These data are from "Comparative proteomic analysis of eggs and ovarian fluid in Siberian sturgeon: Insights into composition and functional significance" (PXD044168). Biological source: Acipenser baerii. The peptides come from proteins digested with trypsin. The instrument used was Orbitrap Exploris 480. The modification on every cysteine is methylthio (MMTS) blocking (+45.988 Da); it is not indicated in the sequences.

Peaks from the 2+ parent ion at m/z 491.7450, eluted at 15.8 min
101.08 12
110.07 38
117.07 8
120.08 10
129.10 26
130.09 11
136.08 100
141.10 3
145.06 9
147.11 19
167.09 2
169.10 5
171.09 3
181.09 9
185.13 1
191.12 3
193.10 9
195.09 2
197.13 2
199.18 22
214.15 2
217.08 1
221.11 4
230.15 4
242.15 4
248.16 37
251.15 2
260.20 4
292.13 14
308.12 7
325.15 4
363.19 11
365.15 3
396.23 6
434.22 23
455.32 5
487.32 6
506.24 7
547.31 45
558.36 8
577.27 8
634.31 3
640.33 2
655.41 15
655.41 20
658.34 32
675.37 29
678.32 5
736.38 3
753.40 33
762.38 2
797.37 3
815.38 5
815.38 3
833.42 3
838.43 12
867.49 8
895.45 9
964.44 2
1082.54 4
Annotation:
- 248.16: y2 +TK
- 363.19: y3 +D
- 434.22: y4 +A
- 547.31: y5 +L
- 675.37: y6 +Q
- 838.43: y7 +Y
- 895.45: y8 +G
- 145.06: b2 +SG
- 308.12: b3 +Y
- 130.09: y1-NH3
- 230.15: y2-H2O
- 658.34: y6-NH3
- 117.07: a2
- 185.13: int. LA
- 217.08: int. DT
- 292.13: int. YQ
- 136.08: immonium Y
Peptide call: SGYQLADTK
Certainty: firm
Elemental formula: C42H67N11O16 | Calculated mass: 981.4767 Da | Mass error: -1.3 ppm | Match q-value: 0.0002 | Measured neutral mass: 981.475 Da | Order not fixed by the main ion series: T8-K9